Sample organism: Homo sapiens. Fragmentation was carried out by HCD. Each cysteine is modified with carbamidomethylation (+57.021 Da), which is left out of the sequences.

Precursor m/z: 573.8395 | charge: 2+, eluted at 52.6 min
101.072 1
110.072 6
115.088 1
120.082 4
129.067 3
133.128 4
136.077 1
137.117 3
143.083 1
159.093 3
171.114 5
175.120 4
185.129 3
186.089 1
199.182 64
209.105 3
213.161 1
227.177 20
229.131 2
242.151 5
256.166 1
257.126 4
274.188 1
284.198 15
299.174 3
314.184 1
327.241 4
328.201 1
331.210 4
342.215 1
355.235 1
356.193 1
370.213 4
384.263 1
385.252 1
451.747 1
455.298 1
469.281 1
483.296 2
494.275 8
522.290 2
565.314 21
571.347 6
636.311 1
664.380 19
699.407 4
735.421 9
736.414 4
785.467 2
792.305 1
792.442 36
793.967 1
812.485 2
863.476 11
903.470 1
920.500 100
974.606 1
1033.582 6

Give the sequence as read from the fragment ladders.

The 2+ precursor ion, m/z 573.8395, has neutral mass 1145.664 Da.

For the y series, read from the C-terminus and start from water plus a proton (19.018):
y1 175.120: +156.102 = R
y2 274.188: +99.068 = V
y3 331.210: +57.022 = G
y4 494.275: +163.065 = Y
y5 565.314: +71.039 = A
y6 664.380: +99.066 = V
y7 735.421: +71.041 = A
y8 792.442: +57.021 = G
y9 863.476: +71.034 = A
y10 920.500: +57.024 = G
y11 1033.582: +113.082 = L/I
The last y ion falls 113.09 short of MH+, which corresponds to L/I

b series from the N-terminal end, starting value H+ (1.007):
b2 227.177: +226.170 = a mass that would fit L/I + L/I
b3 284.198: +57.021 = G
b4 355.235: +71.037 = A
b(n) 483.296: +128.061 = maybe Q, or A + G; order not shown

For the matched peptide, LLGAGAVAYGVR, the calculated mass is 1145.656 Da. The steps do not tell L from I, so the letters chosen there are not shown by the ladders.

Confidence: secure, 99%
Interpreted peaks:
mz,ion
101.072,int. GA-CO
129.067,int. GA
136.077,imm. Y
171.114,int. LG
175.120,y1
186.089,int. GAG
199.182,a2
227.177,b2
242.151,int. LGA
257.126,int. GAGA
274.188,y2
284.198,b3
299.174,int. LGAG
314.184,y3-NH3
327.241,a4
331.210,y3
355.235,b4
455.298,a6
483.296,b6
494.275,y4
565.314,y5
664.380,y6
735.421,y7
792.442,y8
863.476,y9
903.470,y10-NH3
920.500,y10
1033.582,y11